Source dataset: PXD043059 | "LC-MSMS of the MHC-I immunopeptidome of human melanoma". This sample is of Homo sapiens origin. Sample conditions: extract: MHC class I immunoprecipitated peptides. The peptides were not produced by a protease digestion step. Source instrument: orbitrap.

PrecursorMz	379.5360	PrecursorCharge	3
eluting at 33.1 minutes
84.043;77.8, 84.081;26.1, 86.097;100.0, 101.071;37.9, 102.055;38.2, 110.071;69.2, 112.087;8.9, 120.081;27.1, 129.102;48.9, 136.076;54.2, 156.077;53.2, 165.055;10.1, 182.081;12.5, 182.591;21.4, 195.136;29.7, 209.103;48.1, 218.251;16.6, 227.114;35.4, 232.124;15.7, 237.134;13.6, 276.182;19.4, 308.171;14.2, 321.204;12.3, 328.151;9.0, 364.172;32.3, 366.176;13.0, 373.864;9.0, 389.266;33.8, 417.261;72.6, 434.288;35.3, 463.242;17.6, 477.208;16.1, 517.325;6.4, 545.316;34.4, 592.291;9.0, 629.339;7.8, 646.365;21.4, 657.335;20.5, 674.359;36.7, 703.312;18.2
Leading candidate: RFIQEVHAH 99%
Molecular formula: C51H77N17O13; Monoisotopic mass: 1135.5887 Da; Precursor mass error: -2.2 ppm; Explained intensity: 70%; Bonds covered: 6 of 8; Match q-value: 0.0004; From protein: Tyrosine-protein phosphatase non-receptor type 23 (PTPN23, Q9H3S7); Order not shown by the fragments: R1-I3
Fragment ions:
mz,ion
156.077,y1
227.114,y2
364.172,y3
182.591,y3 2+
463.242,y4
232.124,y4 2+
592.291,y5
417.261,b3
545.316,b4
674.359,b5
209.103,y2-H2O
703.312,y6-NH3
657.335,b5-NH3
276.182,a2
389.266,a3
517.325,a4
646.365,a5
373.864,p-NH3 3+
237.134,int(VH)
308.171,int(VHA)
366.176,int(EVH)
86.097,L/I immonium
101.071,Q immonium
102.055,E immonium
110.071,H immonium
112.087,R-NH3 immonium
120.081,F immonium